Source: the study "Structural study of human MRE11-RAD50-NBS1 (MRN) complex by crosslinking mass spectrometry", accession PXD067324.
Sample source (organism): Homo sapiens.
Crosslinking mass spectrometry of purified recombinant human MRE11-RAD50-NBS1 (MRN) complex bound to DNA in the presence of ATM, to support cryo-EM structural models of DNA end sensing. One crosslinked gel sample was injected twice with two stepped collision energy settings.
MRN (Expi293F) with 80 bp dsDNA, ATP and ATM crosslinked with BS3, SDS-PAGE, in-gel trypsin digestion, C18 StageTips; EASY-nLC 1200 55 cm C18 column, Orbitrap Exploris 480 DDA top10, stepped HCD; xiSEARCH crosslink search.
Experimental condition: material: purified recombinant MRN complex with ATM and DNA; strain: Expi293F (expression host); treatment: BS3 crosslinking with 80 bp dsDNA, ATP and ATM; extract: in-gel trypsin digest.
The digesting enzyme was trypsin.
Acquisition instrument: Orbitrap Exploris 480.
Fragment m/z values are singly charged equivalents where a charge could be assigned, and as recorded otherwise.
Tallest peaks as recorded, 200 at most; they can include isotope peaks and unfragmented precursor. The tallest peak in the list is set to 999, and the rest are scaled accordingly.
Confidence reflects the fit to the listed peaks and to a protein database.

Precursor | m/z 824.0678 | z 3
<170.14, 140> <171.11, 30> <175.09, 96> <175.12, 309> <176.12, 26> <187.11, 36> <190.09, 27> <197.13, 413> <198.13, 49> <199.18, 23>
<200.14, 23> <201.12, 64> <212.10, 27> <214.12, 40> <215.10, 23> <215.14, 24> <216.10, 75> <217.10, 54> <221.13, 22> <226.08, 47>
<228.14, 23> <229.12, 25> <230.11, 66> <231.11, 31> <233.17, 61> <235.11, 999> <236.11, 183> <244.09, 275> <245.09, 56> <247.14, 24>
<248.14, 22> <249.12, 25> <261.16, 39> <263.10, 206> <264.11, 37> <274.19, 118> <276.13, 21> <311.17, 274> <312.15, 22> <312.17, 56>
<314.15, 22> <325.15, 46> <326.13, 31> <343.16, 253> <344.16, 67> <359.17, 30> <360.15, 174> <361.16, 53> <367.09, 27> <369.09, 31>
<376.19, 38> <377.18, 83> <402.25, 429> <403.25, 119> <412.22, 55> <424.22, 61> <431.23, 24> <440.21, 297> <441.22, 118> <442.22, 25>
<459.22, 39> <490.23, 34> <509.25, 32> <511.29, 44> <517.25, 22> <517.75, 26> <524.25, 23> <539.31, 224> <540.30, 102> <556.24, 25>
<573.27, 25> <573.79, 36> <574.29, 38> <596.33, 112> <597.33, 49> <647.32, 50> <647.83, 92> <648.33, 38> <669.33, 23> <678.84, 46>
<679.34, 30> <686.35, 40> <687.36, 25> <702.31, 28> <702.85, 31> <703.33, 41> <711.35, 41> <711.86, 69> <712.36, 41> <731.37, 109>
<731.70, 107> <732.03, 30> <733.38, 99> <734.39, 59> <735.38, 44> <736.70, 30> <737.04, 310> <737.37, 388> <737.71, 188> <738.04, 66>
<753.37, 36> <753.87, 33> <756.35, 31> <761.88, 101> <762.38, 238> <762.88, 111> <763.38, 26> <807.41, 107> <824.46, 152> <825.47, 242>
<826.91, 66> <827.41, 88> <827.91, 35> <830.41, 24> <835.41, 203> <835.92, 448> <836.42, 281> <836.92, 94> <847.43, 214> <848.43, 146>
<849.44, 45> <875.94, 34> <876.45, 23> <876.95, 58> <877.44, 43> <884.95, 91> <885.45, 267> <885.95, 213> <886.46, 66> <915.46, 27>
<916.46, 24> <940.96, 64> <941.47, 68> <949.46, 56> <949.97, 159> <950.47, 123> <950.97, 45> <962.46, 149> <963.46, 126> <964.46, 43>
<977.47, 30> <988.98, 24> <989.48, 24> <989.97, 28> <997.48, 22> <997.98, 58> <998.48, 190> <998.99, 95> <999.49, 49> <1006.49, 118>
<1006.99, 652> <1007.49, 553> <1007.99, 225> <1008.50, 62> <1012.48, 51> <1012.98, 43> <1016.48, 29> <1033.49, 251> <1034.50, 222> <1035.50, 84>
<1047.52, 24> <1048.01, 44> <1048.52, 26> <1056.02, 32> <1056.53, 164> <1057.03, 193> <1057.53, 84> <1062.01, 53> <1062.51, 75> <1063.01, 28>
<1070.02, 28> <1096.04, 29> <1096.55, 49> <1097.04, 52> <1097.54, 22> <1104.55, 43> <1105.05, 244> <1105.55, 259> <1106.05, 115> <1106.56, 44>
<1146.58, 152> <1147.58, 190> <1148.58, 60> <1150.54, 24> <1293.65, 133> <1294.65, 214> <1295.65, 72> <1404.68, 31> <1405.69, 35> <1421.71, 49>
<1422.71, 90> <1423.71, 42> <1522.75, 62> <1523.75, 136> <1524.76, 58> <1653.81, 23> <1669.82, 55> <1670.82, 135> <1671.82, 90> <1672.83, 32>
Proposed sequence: DFPVNEVFTQFLADNHH[+57.0215]QVR (prob. 40%); or DFPVNEVFTQFLADNH[+57.0215]HQVR (prob. 35%)
The site of the modification is ambiguous.
Measured neutral mass: 2469.182 Da
Annotated peaks, assuming the first:
y1 175.12
y2 274.19
y3 402.25
y4 596.33
y5 733.38
y6 847.43
y6^2 424.22
y7 962.46
y8 1033.49
y8^2 517.25
y9 1146.58
y9^2 573.79
y10 1293.65
y10^2 647.32
y11 1421.71
y11^2 711.35
y12 1522.75
y12^2 761.88
y13 1669.82
y13^2 835.41
y14^2 884.95
y15^2 949.46
y16^2 1006.49
y17^2 1056.02
y18^2 1104.55
y18^3 736.70
b2 263.10
b3 360.15
b4 459.22
b5 573.27
b6 702.31
y6-NH3 830.41
y11-NH3 1404.68
y11-NH3^2 702.85
y12-NH3^2 753.37
y13-NH3^2 826.91
y14-H2O^2 875.94
y15-NH3^2 940.96
y16-H2O^2 997.48
y16-NH3^2 997.98
y17-NH3^2 1047.52
y18-NH3^2 1096.04
b5-NH3 556.24
a2 235.11
a4 431.23
int PVN 311.17
int VNE-H2O 325.15
int VNE 343.16
int FTQ-H2O 359.17
int EVF 376.19
int FTQ 377.18
int PVNE 440.21
int NEVF 490.23
int FTQF 524.25
int PVNEVF 686.35
y1+i 176.12
a2+i 236.11
b2+i 264.11
int PVN+i 312.17
int VNE+i 344.16
b3+i 361.16
y3+i 403.25
int PVNE+i 441.22
int PVNE+2i 442.22
y8^2+i 517.75
y9^2+i 574.29
y4+i 597.33
int PVNEVF+i 687.36
y11^2+i 711.86
y11^2+2i 712.36
y5+i 734.39
y12-NH3^2+i 753.87
y13-NH3^2+i 827.41
y13-NH3^2+2i 827.91
y6+i 848.43
y6+2i 849.44
y14-H2O^2+i 876.45
y15-NH3^2+i 941.47
y7+i 963.46
y7+2i 964.46
y8+i 1034.50
y8+2i 1035.50
y17-NH3^2+i 1048.01
y17-NH3^2+2i 1048.52
y18-NH3^2+i 1096.55
y18-NH3^2+2i 1097.04
y18-NH3^2+3i 1097.54
y9+i 1147.58
y9+2i 1148.58
y11-NH3+i 1405.69